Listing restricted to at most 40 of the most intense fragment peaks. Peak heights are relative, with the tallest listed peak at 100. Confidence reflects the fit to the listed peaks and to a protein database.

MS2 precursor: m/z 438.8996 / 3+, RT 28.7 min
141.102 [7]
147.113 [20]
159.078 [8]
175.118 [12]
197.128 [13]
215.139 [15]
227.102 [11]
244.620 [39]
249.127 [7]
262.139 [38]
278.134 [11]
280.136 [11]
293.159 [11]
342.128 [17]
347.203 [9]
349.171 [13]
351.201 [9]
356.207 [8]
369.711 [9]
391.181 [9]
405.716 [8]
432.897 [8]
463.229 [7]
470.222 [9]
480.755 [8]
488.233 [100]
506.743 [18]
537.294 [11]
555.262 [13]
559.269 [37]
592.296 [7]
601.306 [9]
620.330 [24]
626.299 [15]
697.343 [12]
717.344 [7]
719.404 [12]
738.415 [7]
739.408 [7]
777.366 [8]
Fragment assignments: 488.233 y4, 244.620 y4++, 262.139 y2, 559.269 y5, 147.113 y1, 342.128 internal-PED, 227.102 internal-PE, 280.136 y5++, 369.711 b7-H2O++, 601.306 y11++, 391.181 y3, 470.222 y4-H2O, 405.716 b8-NH3++, 159.078 internal-GT, 432.897 precursor-H2O+++, 738.415 b7-H2O, 717.344 y7, 592.296 y11-H2O++
First choice: LKELNGTAPEDK, probability 99%
Elemental formula: C56H95N15O21
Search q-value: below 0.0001
Taxon: Cricetulus griseus
Stretches of unproven order: K2-N5, G6-T7

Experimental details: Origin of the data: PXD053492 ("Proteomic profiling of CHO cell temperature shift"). Sample species: Cricetulus griseus. Sample details: strain: CHO-K1 (monoclonal antibody producing); material: cells; medium: SFM-II; treatment: temperature shift to 31 °C. The digest was prepared with trypsin. Spectra were acquired by HCD fragmentation; the instrument was Orbitrap Eclipse.